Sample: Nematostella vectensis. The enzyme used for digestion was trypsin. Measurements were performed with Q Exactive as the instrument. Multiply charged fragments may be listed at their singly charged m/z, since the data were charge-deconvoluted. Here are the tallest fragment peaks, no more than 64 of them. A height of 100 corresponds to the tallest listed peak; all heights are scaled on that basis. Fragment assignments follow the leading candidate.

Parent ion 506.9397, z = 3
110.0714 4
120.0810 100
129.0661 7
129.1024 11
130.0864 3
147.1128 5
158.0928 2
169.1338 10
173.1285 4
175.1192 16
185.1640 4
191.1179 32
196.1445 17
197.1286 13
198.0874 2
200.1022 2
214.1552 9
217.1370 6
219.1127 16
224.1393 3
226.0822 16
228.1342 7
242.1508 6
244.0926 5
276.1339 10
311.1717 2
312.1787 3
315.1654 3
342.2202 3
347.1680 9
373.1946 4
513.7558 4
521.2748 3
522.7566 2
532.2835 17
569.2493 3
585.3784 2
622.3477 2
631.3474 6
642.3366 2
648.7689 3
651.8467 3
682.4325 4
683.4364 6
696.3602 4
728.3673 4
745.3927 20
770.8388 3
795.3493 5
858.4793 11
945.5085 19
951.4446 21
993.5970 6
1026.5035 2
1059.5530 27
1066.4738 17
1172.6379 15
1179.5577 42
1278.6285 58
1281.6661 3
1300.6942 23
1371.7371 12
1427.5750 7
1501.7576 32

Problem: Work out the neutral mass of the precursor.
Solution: Taking the proton mass 1.00728 off the m/z and then multiplying by 3 gives 1517.797 Da.

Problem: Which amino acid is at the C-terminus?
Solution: The residue is arginine (R).

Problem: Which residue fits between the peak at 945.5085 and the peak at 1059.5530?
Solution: The match is asparagine (N): gap 114.0445, residue mass 114.0429.

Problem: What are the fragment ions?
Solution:
175.12  y1
532.28  y5
631.35  y6
745.39  y7
858.48  y8
945.51  y9
1059.55  y10
622.35  y12++
1300.69  y13
1371.74  y14
219.11  b2
276.13  b3
347.17  b4
1172.64  b12
158.09  y1-NH3
728.37  y7-NH3
521.27  y10-H2O++
642.34  y13-NH3++
191.12  a2
129.07  internal-AG
200.10  internal-AGA
228.13  internal-LN
242.15  internal-GAL
315.17  internal-LNS
120.08  F immonium

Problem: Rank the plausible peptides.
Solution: FAGALNSLNVGKGDR (prob. 0.99)